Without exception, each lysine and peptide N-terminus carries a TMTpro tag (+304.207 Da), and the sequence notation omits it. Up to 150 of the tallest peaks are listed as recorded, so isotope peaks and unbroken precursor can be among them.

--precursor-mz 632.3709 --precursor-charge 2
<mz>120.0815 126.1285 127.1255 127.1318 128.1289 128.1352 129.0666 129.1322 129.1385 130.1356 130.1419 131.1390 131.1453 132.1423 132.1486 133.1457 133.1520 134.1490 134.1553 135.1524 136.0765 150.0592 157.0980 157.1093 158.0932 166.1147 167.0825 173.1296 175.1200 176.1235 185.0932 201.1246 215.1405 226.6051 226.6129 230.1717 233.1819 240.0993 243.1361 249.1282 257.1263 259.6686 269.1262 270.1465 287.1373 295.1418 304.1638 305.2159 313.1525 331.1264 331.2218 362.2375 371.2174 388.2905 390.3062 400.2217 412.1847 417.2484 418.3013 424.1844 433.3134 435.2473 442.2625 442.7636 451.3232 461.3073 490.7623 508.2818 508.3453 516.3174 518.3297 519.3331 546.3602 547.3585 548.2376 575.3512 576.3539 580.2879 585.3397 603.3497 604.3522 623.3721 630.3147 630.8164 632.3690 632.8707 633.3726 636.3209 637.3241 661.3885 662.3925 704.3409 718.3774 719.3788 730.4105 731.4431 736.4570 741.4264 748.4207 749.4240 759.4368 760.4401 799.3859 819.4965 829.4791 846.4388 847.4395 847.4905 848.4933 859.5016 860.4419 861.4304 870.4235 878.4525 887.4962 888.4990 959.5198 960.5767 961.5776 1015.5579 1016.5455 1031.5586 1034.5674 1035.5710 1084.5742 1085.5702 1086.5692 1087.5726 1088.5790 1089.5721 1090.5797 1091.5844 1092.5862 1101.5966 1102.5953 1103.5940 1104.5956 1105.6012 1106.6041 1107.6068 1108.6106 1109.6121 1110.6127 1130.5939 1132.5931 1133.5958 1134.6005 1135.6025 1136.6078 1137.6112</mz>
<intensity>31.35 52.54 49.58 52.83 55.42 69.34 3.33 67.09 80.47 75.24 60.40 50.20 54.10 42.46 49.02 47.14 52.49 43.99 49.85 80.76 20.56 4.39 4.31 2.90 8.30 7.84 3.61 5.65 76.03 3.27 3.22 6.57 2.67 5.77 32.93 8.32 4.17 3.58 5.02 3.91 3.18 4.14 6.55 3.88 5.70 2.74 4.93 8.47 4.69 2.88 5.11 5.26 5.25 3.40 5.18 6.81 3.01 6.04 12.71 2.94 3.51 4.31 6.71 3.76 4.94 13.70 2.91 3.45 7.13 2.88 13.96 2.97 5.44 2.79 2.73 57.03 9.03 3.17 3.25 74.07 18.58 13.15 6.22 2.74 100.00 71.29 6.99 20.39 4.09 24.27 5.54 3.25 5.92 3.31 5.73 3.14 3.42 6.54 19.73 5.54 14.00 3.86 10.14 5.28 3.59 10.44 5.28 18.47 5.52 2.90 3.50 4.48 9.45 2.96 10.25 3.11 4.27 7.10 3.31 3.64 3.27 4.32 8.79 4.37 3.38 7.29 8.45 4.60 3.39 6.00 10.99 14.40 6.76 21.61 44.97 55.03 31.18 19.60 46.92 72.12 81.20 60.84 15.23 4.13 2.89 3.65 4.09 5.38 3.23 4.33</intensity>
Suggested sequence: LQDSVLER [near certain]
Modifications: only the fixed ones; Elemental formula: C48[13C]7H95N13[15N]2O18; Precursor error: +9.3 ppm; Share of listed intensity explained: 60%; Protein's organism: Mus musculus; Residues the ladder does not order: none
Annotated peaks:
175.12  y1
304.16  y2
417.25  y3
516.32  y4
603.35  y5
718.38  y6
846.44  y7
418.30  b1
546.36  b2
661.39  b3
748.42  b4
847.49  b5
960.58  b6
157.11  y1-H2O
158.09  y1-NH3
287.14  y2-NH3
400.22  y3-NH3
585.34  y5-H2O
730.41  b4-H2O
829.48  b5-H2O
390.31  a1
819.50  a5
632.37  prec++
331.13  int(QDS)
305.22  intact tag
126.13  reporter ion
127.13  reporter ion
127.13  reporter ion
128.13  reporter ion
128.14  reporter ion
129.13  reporter ion
129.14  reporter ion
130.14  reporter ion
130.14  reporter ion
131.14  reporter ion
131.15  reporter ion
132.14  reporter ion
132.15  reporter ion
133.15  reporter ion
133.15  reporter ion
134.15  reporter ion
134.16  reporter ion
135.15  reporter ion
176.12  y1 M+1
547.36  b2 M+1
604.35  y5 M+1
632.87  prec++ M+1
633.37  prec++ M+2
662.39  b3 M+1
719.38  y6 M+1
749.42  b4 M+1
847.44  y7 M+1
848.49  b5 M+1
961.58  b6 M+1

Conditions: Sample: Mus musculus. Sample conditions: run type: fraction series; material: neocortex; fraction: basic pH fraction 54. Proteolysis was carried out with trypsin. Mass spectrometer: Orbitrap Exploris 480. Fragmentation method: HCD.